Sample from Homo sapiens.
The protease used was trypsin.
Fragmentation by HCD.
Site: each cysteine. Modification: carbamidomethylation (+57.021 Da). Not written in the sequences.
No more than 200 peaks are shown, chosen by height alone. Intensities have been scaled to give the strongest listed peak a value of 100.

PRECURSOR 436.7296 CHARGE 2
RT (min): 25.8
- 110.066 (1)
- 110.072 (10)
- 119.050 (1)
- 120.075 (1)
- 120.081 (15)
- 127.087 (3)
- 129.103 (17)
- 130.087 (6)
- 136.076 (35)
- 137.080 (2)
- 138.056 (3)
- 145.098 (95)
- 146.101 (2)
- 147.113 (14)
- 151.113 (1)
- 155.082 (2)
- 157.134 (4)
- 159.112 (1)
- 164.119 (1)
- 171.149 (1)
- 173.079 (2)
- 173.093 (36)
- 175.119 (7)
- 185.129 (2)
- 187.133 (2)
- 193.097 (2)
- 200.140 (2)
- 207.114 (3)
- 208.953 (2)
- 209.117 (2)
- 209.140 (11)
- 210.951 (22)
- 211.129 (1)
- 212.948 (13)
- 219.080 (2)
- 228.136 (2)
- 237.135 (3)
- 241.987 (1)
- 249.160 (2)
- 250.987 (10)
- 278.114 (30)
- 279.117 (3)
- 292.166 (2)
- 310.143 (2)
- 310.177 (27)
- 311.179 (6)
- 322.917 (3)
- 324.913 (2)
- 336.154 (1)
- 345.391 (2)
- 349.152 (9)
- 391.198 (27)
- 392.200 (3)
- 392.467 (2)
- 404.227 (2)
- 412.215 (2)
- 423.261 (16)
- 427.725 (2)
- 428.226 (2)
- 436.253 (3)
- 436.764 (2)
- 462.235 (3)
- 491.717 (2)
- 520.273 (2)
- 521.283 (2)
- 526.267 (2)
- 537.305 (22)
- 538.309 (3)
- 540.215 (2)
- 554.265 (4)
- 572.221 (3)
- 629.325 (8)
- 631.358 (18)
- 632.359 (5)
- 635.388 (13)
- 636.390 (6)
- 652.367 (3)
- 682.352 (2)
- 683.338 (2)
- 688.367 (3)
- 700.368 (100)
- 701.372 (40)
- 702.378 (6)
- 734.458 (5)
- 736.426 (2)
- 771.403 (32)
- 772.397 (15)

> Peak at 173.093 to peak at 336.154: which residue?
Measured gap 163.061 versus residue mass 163.063: a match to tyrosine (Y).

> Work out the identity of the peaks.
129.103 [y1-H2O], 130.087 [y1-NH3], 136.076 [imm. Y], 137.080 [imm. Y isotope], 145.098 [a2], 146.101 [a2 isotope], 147.113 [y1], 155.082 [b2-H2O], 173.093 [b2], 200.140 [NL-CO internal], 228.136 [NL internal], 278.114 [YN internal], 279.117 [YN internal isotope], 292.166 [y2-H2O], 310.177 [y2], 311.179 [y2 isotope], 336.154 [b3], 349.152 [AYN internal], 391.198 [YNL internal], 392.200 [YNL internal isotope], 423.261 [y3], 427.725 [prec-H2O++], 428.226 [prec-H2O++ isotope], 462.235 [AYNL internal], 520.273 [y4-NH3], 537.305 [y4], 538.309 [y4 isotope], 554.265 [YNLY internal], 683.338 [y5-NH3], 700.368 [y5], 701.372 [y5 isotope], 702.378 [y5 2nd isotope], 771.403 [y6]

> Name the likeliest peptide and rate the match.
1. TAYNLYK, high

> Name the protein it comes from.
Little elongation complex subunit 2 (ICE2, Q659A1), residues 884 to 890.

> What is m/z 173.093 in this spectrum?
Ion b2 is the peak at m/z 173.093: the first 2 residues (TA), charge 1+.

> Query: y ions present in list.
y1, y2, y3, y4, y5 and y6.

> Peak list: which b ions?
b2 and b3.